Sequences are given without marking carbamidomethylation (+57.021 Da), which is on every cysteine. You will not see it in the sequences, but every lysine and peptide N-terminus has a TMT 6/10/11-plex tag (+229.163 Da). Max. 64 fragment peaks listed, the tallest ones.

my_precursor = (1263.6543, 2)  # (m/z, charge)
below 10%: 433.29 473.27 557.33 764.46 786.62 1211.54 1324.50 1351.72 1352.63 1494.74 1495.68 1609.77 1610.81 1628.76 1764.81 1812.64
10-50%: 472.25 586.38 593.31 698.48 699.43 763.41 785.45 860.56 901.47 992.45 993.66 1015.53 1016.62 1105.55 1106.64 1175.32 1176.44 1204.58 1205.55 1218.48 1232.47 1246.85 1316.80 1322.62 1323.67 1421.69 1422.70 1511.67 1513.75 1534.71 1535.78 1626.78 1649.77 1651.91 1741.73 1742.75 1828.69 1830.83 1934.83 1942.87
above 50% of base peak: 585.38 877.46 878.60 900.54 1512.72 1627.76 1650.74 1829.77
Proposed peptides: {"ELLISDDCFVLDNGLCGK": 0.99}
Formula: C104[13C]8H182N24[15N]2O35S2
Mass error: +1.1 ppm
Explained intensity: 56%
Cleavages seen: 14 of 17
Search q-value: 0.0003
Protein: Macrophage-capping protein (CAPG, P40121)
Taxon: Homo sapiens
Measured neutral mass: 2525.294 Da
Termini: one end was not made by the enzyme
Residues the ladder does not order: E1-L2, G14-L15, G17-K18
Fragment assignments: [(877.46, "y6"), (878.60, "y6 iso1"), (900.54, "b6"), (585.38, "b3"), (1015.53, "b7"), (698.48, "b4"), (992.45, "y7"), (1105.55, "y8"), (1649.77, "b12"), (1421.69, "b10"), (901.47, "b6 iso1"), (472.25, "b2"), (1626.78, "y12"), (1511.67, "y11"), (1828.69, "y14"), (699.43, "b4 iso1"), (586.38, "b3 iso1"), (1204.58, "y9"), (593.31, "y3"), (1322.62, "b9"), (763.41, "y5"), (1534.71, "b11"), (785.45, "b5"), (1742.75, "y13 iso1"), (1741.73, "y13"), (1494.74, "y11-NH3"), (1495.68, "y11-NH3 iso1"), (433.29, "y2"), (1609.77, "y12-NH3"), (1610.81, "y12-NH3 iso1"), (764.46, "y5 iso1"), (473.27, "b2 iso1"), (786.62, "b5 iso1"), (1351.72, "y10"), (557.33, "a3")]

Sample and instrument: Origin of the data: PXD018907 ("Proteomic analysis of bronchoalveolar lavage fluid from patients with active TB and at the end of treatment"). The sample comes from Homo sapiens. The sample: material: bronchoalveolar lavage fluid supernatant; mixed groups: active TB pretreatment and end of treatment in one TMT set; extract: albumin and IgG depleted, C18 StageTip fractionated peptides; fraction: fraction 5. For digestion, trypsin was used. The spectra come from Orbitrap Fusion Lumos, and fragmentation was by CID. Low-resolution MS/MS; allow 0.5 m/z on fragment masses.